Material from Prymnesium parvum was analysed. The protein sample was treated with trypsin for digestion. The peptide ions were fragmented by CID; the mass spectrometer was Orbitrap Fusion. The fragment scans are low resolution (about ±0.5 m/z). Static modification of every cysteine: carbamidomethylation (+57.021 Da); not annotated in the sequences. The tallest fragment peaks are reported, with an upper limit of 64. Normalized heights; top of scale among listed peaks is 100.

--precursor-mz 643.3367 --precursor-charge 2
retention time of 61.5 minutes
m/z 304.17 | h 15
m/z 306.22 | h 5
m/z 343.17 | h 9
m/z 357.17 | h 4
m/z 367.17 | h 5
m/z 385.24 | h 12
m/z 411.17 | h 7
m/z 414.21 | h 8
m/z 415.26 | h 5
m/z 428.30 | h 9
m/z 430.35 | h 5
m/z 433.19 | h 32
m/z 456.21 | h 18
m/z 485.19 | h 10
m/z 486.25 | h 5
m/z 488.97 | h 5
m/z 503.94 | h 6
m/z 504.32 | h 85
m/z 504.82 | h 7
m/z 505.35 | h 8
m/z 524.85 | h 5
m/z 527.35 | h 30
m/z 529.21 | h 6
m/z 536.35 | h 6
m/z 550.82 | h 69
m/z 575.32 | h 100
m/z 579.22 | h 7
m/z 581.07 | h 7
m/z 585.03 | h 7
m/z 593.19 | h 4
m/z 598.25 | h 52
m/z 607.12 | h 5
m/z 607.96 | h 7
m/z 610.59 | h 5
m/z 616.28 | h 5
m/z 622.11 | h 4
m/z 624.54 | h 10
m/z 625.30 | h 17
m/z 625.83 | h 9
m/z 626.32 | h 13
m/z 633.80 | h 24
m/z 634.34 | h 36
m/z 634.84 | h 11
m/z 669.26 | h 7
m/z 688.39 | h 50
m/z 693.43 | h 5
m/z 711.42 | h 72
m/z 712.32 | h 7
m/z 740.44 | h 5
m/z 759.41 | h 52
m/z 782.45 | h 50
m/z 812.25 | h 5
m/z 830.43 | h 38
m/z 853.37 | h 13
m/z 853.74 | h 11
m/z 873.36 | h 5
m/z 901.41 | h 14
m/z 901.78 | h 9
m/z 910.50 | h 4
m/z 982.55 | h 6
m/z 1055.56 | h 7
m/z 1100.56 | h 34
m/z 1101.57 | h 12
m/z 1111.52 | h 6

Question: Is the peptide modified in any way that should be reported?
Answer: The answer is no.

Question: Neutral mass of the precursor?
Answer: The m/z less the proton mass (1.00728), all multiplied by 2, is 1284.659 Da.

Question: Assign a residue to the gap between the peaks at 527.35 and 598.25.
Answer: The separation is 70.90, consistent with alanine (A) at residue mass 71.04.

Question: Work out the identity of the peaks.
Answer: 304.17: y2 +ER, 433.19: y3 +E, 504.32: y4 +A, 575.32: y5 +A, 688.39: y6 +I, 759.41: y7 +A, 830.43: y8 +A, 901.41: y9 +A, 1101.57: y11 +AE, 385.24: b4, 456.21: b5 +A, 527.35: b6 +A, 598.25: b7 +A, 711.42: b8 +I, 782.45: b9 +A, 853.37: b10 +A, 982.55: b11 +E, 1111.52: b12 +E, 367.17: b4-H2O, 693.43: b8-H2O, 357.17: a4, 428.30: a5, 634.34: precursor-H2O^2+, 712.32: b8 M+1

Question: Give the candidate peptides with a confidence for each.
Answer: IAAEAAAIAAEER 0.99

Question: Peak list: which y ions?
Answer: y2, y3, y4, y5, y6, y7, y8, y9 and y11.

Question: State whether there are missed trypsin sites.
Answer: Missed sites: 0.

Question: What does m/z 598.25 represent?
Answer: m/z 598.25: b7, the first 7 residues (IAAEAAA), charge 1+.